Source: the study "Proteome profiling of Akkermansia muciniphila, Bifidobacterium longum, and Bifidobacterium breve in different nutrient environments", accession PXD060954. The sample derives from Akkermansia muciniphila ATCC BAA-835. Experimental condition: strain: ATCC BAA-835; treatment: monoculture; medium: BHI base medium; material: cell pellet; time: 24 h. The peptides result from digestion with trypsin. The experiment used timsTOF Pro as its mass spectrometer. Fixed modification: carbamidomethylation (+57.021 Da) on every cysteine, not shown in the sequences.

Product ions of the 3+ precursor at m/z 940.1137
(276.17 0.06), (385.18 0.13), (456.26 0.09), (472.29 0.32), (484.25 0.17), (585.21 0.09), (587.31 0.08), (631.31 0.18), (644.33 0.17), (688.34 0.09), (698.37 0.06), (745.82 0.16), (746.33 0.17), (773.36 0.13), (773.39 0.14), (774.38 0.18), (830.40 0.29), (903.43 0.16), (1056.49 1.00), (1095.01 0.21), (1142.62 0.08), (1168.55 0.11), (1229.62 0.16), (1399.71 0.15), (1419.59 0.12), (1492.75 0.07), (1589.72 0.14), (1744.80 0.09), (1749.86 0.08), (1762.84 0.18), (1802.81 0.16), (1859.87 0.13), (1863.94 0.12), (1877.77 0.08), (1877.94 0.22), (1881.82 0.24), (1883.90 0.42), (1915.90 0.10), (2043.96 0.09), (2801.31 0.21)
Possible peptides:
  GAQGAVFGSGAIGGVVAM[Oxidation]DTPEGEGDPVTR (prob. 99%)
Monoisotopic mass: 2817.3239 Da
Precursor mass error: -1.7 ppm
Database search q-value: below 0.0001
Source protein: TonB-dependent receptor (Amuc_1684, B2UM58)
Location: 158-187
Measured neutral mass: 2817.319 Da
Order not shown by the fragments: G1-A5, G10-A11, G13-V15, M18-T20, P27-V28, T29-R30
What each peak is: 276.17 y2 | 385.18 b5 | 456.26 a6 | 472.29 y4 | 484.25 b6 | 585.21 PEGEGD internal | 587.31 y5 | 631.31 b7 | 644.33 y6 | 688.34 b8 | 745.82 y14 2+ | 773.39 y7 | 830.40 y8 | 903.43 b11 | 1056.49 y10 | 1229.62 b15 | 1399.71 b17 | 1419.59 y13 | 1589.72 y15 | 1744.80 b20-H2O | 1762.84 b20 | 1802.81 y18 | 1859.87 b21 | 1915.90 y19 | 2043.96 y21